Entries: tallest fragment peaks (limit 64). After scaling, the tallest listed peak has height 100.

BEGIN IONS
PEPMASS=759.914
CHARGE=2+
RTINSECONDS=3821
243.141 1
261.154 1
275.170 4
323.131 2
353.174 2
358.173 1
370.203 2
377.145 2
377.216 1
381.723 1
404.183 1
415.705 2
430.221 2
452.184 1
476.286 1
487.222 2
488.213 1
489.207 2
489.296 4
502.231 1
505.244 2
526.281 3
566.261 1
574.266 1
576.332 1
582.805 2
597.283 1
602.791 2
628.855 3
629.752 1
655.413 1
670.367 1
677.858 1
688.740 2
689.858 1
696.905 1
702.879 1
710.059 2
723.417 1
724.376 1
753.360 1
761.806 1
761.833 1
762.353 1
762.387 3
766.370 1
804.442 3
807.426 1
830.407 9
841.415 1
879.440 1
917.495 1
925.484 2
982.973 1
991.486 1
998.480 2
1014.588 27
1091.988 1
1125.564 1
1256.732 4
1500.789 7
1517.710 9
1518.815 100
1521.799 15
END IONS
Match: FDNKPLDISLTQK, 0.99
PTMs: none | Calculated monoisotopic mass: 1517.8090 Da | Intensity explained: 64% | Bond coverage: 8 of 12 | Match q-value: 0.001 | Source protein: cytochrome-c oxidase (SAMN05444388_105281, A0A1M5PA30) | Location: 626-638 | Organism: Flavobacterium johnsoniae | Specificity: one end was not made by the enzyme | Order taken from the database: F1-D2, P5-L6, L10-T11, Q12-K13
Assigned peaks: 1518.815 is p | 1014.588 is y9 | 830.407 is b7 | 1256.732 is y11 | 275.170 is y2 | 489.296 is y4 | 628.855 is y11++ | 804.442 is y7 | 505.244 is b4 | 377.145 is b3 | 925.484 is b8-H2O | 487.222 is b4-H2O | 415.705 is b7++ | 488.213 is b4-NH3 | 576.332 is y5 | 358.173 is int. DNK | 677.858 is b12-H2O++

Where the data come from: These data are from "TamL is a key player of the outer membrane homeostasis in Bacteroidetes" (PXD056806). The biological source of the sample is Flavobacterium johnsoniae. Conditions of this sample: medium: CYE medium. Enzyme used for proteolysis: trypsin. Note that the instrument was timsTOF Pro.